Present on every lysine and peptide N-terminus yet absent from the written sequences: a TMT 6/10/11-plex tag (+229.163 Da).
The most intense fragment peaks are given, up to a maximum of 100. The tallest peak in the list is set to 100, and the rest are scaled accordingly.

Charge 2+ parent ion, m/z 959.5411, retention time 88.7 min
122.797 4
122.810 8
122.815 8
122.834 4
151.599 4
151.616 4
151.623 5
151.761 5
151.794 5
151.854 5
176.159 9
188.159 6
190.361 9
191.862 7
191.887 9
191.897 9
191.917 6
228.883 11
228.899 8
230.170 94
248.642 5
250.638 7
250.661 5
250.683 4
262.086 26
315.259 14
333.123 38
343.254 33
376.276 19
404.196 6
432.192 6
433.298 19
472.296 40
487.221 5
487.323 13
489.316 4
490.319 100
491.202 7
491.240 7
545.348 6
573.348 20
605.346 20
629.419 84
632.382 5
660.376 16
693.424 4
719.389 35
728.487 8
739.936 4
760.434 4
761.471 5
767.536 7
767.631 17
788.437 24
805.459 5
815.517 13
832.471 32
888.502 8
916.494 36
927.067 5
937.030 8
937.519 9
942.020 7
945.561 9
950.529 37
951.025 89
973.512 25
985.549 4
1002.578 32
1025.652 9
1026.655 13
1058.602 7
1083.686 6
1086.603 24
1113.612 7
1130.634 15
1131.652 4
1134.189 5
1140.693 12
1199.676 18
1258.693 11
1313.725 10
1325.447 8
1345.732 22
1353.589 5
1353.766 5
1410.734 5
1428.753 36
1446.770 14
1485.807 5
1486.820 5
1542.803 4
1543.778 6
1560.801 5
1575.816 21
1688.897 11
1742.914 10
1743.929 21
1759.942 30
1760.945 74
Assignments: y1+ +K (376.276), y2+ +N (490.319), y3+ +D (605.346), y4+ +N (719.389), y5+ +L (832.471), y6+ +L (945.561), y7+ +G (1002.578), y8+ +Q (1130.634), y9+ +Q (1258.693), y10+ +S (1345.732), y11+ +T (1446.770), y12+ +E (1575.816), b1+ +L (343.254), b2+ +E (472.296), b3+ +T (573.348), b4+ +S (660.376), b5+ +Q (788.437), b6+ +Q (916.494), b7+ +G (973.512), b8+ +L (1086.603), b9+ +L (1199.676), b10+ +N (1313.725), b11+ +D (1428.753), b12+ +N (1542.803), y7-NH3+ (985.549), y8-NH3+ (1113.612), b11-H2O+ (1410.734), a1+ (315.259), a3+ (545.348), a4+ (632.382), a6+ (888.502), a8+ (1058.602), parent-H2O++ (950.529), parent-NH3++ (951.025), cleaved tag (230.170)
Proposed peptides:
  LETSQQGLLNDNK 99%
Modifications: only the fixed ones; Formula: C76[13C]8H142N20[15N]2O28; Explained intensity: 56%; Bonds covered: 12 of 12; Neutral mass: 1917.068 Da; Order not fixed by the main ion series: none

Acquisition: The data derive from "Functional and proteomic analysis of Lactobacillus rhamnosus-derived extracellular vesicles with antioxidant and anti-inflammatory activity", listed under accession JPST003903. Derived from Lacticaseibacillus rhamnosus. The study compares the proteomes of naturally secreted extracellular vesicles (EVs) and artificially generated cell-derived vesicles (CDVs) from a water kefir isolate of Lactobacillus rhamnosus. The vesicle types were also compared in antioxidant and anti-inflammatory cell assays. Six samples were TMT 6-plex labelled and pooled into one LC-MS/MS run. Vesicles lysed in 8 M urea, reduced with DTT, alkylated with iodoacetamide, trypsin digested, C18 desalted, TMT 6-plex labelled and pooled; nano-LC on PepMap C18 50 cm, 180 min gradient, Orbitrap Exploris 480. Sample details: strain: BS-Pro-8 (KCTC 15876BP); material: bacterial vesicles (extracellular vesicles and cell-derived vesicles, pooled); method: TMT 6-plex, nano-LC C18, Orbitrap Exploris 480; tmt channels: extracellular vesicles and cell-derived vesicles. Proteolysis: trypsin. Which fragmentation method? HCD.